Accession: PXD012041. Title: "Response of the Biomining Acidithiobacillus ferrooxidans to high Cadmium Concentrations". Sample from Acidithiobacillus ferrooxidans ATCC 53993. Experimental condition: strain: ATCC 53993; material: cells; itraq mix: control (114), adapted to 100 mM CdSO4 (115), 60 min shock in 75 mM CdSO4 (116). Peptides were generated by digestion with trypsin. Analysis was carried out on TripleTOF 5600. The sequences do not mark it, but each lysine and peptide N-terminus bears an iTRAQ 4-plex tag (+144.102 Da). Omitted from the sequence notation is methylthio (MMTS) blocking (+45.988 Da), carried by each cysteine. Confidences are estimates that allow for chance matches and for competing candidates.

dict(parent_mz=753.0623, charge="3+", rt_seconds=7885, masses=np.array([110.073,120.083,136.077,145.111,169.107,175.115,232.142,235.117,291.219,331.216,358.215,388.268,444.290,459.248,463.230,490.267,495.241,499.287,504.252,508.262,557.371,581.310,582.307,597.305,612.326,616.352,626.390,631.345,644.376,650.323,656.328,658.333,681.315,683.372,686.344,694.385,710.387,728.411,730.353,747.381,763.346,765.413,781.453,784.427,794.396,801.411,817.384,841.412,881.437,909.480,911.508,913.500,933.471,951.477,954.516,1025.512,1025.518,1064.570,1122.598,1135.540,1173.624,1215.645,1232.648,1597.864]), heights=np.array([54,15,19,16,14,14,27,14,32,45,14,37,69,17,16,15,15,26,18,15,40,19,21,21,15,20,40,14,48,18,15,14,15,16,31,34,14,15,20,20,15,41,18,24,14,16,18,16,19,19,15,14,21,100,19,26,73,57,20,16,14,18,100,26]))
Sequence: SVLLSHEDPAIGEAITSAFR
Posterior probability: 99%
Precursor error: -9.8 ppm; Intensity explained: 53%; Backbone bonds with an ion: 13 of 19; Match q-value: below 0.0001; Source protein: Mercuric reductase (merA, A0A179BLD4); Location: 290-309; Protein's organism: Acidithiobacillus ferrooxidans; Order taken from the database: S5-H6, E7-D8, G12-E13, T16-F19
Assigned peaks:
110.073  imm(H)
120.083  imm(F)
175.115  y1
232.142  b1
331.216  b2
444.290  b3
463.230  y4-NH3
557.371  b4
581.310  y5
597.305  b10++
626.390  b5-H2O
694.385  y6
730.353  y14-NH3++
747.381  parent-NH3+++
765.413  y7
781.453  b6
933.471  y9-H2O
951.477  y9
1025.518  b8
1064.570  y10
1122.598  b9
1215.645  y12-NH3
1232.648  y12